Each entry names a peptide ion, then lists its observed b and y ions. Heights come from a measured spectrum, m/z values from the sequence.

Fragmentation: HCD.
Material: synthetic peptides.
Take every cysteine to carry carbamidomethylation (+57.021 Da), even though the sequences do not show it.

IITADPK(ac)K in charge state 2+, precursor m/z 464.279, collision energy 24
147.113 10 y1
227.175 290 b2
328.223 30 b3
351.195 40 y6^2
407.737 20 y7^2
414.271 190 y3
529.298 60 y4
600.335 90 y5
701.383 999 y6
814.467 80 y7

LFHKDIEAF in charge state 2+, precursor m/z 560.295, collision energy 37
166.086 999 y1
237.123 210 y2
261.160 40 b2
321.174 30 b5^2
377.716 20 b6^2
398.219 280 b3
430.219 40 y7^2
442.237 30 b7^2
477.756 20 b8^2
503.753 10 y8^2
526.314 50 b4
641.341 230 b5
722.372 70 y6
754.425 70 b6
859.431 80 y7
883.467 60 b7
954.504 20 b8

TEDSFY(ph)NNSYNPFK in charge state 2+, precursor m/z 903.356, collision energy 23
147.113 90 y1
231.098 290 b2
294.181 100 y2
346.124 589 b3
391.234 999 y3
433.157 110 b4
505.277 539 y4
580.225 80 b5
755.372 220 y6
788.311 589 y12^2
823.255 190 b6
869.415 300 y7
983.458 490 y8
1226.488 789 y9
1301.436 60 b10
1373.556 320 y10
1415.479 190 b11
1460.588 310 y11
1575.615 200 y12

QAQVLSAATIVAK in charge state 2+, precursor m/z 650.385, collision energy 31
147.113 111 y1
200.103 333 b2
218.150 197 y2
317.218 197 y3
328.162 444 b3
427.230 173 b4
430.302 86 y4
531.350 86 y5
540.314 49 b5
602.387 185 y6
627.346 25 b6
673.424 259 y7
760.456 999 y8
873.540 950 y9
972.609 395 y10
1100.667 259 y11
1171.704 49 y12

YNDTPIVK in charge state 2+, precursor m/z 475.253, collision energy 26
147.113 230 y1
246.181 150 y2
278.114 400 b2
359.265 20 y3
393.140 90 b3
393.721 20 y7^2
456.318 500 y4
494.188 50 b4
557.366 280 y5
672.393 999 y6
704.325 20 b6
786.436 739 y7
803.393 20 b7

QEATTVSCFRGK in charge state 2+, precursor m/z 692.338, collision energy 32
258.108 250 b2
329.146 190 b3
360.235 40 y3
427.221 40 y7^2
430.193 50 b4
477.745 50 y8^2
507.304 60 y4
528.269 40 y9^2
563.787 60 y10^2
619.285 140 b11^2
667.334 160 y5
754.366 999 y6
853.435 440 y7
954.483 529 y8
1055.530 490 y9
1126.567 679 y10

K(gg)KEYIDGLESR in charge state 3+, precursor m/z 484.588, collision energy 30
175.119 90 y1
252.642 50 y4^2
262.151 240 y2
332.177 30 b4^2
338.667 20 y6^2
371.240 40 b2
388.719 30 b5^2
391.194 509 y3
446.232 30 b6^2
500.283 40 b3
504.278 110 y4
561.299 609 y5
605.309 30 y10^2
663.346 370 b4
676.326 999 y6
776.430 70 b5
789.410 60 y7
891.457 60 b6
948.479 60 b7
952.473 30 y8
1081.516 40 y9

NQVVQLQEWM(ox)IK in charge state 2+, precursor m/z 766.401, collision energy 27
147.113 70 y1
243.109 999 b2
260.197 30 y2
342.177 629 b3
407.232 70 y3
441.246 170 b4
569.304 40 b5
593.312 110 y4
682.388 50 b6
722.354 110 y5
850.413 190 y6
963.497 260 y7
1091.555 420 y8
1190.624 599 y9
1289.692 290 y10

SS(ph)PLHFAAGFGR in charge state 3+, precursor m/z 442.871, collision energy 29
175.119 120 y1
232.140 250 y2
255.038 170 b2
379.209 150 y3
431.720 539 y8^2
436.230 749 y4
488.262 200 y9^2
507.267 999 y5
536.788 210 y10^2
578.305 909 y6
725.373 629 y7
862.432 300 y8
975.516 90 y9